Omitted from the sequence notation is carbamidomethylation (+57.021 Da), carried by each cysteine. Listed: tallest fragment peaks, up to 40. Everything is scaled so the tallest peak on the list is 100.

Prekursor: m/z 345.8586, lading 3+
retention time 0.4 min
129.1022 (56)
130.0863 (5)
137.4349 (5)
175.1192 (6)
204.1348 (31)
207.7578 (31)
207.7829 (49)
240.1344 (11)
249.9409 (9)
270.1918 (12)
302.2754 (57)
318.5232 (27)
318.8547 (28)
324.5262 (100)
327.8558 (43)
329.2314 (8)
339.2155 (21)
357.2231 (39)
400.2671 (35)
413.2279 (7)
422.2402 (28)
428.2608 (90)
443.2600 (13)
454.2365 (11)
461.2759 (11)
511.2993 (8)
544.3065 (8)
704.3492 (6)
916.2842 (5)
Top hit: RLSAM[Oxidation]EKGK
Conf.: very strong, 99%
Chemical formula: C42H78N14O14S
Theoretical neutral mass: 1034.5543 Da
Matched intensity: 58%
Backbone bonds with an ion: 6 of 8
Organism: Homo sapiens
Neutral mass: 1034.554 Da
Interpreted peaks:
324.5262  parent-CH4SO+++
428.2608  b4
129.1022  y1-H2O
357.2231  b3
400.2671  a4
204.1348  y2
339.2155  b3-H2O
443.2600  y4-H2O
270.1918  b2
461.2759  y4
544.3065  y5-CH4SO
511.2993  b5-CH4SO
329.2314  a3
704.3492  b6
130.0863  y1-NH3

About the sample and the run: The origin of the sample is Homo sapiens. Sample conditions: material: sural nerve. Proteolysis was carried out with trypsin. Fragment spectra were generated by HCD and measured on Q Exactive HF.